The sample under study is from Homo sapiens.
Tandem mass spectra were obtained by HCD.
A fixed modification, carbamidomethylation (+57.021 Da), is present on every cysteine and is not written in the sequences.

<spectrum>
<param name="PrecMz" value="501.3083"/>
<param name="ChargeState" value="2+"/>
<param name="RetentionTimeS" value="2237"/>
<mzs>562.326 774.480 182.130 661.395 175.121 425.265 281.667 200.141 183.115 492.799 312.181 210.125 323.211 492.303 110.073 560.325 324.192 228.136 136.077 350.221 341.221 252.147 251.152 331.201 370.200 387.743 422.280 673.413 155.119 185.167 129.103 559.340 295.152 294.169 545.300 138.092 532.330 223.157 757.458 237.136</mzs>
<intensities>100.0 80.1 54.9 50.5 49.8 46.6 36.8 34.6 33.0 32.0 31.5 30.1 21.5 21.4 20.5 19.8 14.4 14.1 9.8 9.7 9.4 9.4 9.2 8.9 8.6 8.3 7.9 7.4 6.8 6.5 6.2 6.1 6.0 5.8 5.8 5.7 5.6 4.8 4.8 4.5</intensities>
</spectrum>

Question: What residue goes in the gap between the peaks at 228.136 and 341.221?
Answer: Spacing 113.085 -> leucine or isoleucine (L/I), residue mass 113.084.

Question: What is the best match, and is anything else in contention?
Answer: QVLVHLHR (prob. 0.99)

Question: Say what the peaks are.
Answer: y4 at 562.326 | y6 at 774.480 | y5 at 661.395 | y1 at 175.121 | y3 at 425.265 | y4++ at 281.667 | a2 at 200.141 | parent-NH3++ at 492.799 | y2 at 312.181 | b2-H2O at 210.125 | b3-H2O at 323.211 | parent-H2O++ at 492.303 | imm(H) at 110.073 | b5-NH3 at 560.325 | b3-NH3 at 324.192 | b2 at 228.136 | int. LVH at 350.221 | b3 at 341.221 | int. HL at 251.152 | y5++ at 331.201 | y6++ at 387.743 | b4-H2O at 422.280 | b6-NH3 at 673.413 | b5-H2O at 559.340 | y2-NH3 at 295.152 | y2-H2O at 294.169 | y4-NH3 at 545.300 | int. HL-CO at 223.157 | y6-NH3 at 757.458 | int. VH at 237.136

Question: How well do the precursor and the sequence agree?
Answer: With a calculated m/z of 501.3038, the error comes to +9.0 ppm.

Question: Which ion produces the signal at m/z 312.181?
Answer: The ion y2 gives the peak at m/z 312.181; it corresponds to the last 2 residues (HR), charge 1+.

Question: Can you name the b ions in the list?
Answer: b2 and b3.